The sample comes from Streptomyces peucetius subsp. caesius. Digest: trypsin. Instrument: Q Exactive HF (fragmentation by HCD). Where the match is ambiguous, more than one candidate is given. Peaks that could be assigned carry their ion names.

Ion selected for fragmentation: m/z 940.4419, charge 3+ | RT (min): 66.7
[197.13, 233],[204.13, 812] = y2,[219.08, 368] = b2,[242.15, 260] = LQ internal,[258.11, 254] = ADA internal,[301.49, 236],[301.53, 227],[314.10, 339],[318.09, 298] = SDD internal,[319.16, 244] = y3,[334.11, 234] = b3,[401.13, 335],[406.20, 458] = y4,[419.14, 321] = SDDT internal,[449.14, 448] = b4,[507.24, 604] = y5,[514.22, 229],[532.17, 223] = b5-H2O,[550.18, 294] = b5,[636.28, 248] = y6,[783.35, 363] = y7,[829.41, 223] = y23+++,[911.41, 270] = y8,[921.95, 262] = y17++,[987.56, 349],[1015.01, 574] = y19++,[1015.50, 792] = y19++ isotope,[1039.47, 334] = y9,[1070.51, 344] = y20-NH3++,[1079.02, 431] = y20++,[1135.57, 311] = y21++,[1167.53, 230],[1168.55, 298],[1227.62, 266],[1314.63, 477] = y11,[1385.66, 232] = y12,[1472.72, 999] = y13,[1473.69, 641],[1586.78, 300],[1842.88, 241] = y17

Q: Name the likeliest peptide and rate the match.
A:
* MSDDTLQSVADAISAFKQQFETSDGK (confident)